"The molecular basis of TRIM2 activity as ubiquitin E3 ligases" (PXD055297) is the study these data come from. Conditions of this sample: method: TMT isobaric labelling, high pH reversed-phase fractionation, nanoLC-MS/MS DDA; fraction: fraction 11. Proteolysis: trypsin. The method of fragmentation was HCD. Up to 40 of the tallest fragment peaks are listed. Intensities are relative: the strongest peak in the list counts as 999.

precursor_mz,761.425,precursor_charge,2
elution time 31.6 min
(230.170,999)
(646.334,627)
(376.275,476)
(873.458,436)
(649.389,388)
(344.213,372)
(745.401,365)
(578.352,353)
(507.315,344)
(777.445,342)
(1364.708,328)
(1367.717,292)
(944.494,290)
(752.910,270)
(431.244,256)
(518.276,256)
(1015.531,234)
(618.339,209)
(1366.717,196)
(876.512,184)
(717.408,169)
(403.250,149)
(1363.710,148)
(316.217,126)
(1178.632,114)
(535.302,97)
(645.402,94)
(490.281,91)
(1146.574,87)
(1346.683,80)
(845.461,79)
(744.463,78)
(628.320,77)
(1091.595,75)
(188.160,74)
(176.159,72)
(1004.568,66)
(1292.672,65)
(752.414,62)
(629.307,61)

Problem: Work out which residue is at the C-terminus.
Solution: Lysine (K).

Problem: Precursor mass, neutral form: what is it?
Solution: 1520.835 Da, i.e. (m/z − 1.00728) × 2.

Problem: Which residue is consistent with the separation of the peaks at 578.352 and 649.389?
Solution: Gap: 71.037 | Match: alanine (A) | Residue mass: 71.037

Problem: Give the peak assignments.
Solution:
| m/z | ion |
|---|---|
| 376.275 | y1 +K[TMT6plex] |
| 507.315 | y2 +M |
| 578.352 | y3 +A |
| 649.389 | y4 +A |
| 777.445 | y5 +Q |
| 876.512 | y6 +V |
| 1004.568 | y7 +Q |
| 1091.595 | y8 +S |
| 1178.632 | y9 +S |
| 344.213 | b1 +[TMT6plex]-N |
| 431.244 | b2 +S |
| 518.276 | b3 +S |
| 646.334 | b4 +Q |
| 745.401 | b5 +V |
| 873.458 | b6 +Q |
| 944.494 | b7 +A |
| 1015.531 | b8 +A |
| 1146.574 | b9 +M |
| 628.320 | b4-H2O |
| 629.307 | b4-NH3 |
| 316.217 | a1 |
| 403.250 | a2 |
| 490.281 | a3 |
| 618.339 | a4 |
| 717.408 | a5 |
| 845.461 | a6 |
| 752.414 | p-H2O^2 |
| 752.910 | p-NH3^2 |
| 230.170 | cleaved tag |

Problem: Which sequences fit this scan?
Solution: [TMT6plex]-NSSQVQAAMK[TMT6plex] (confidence 99%)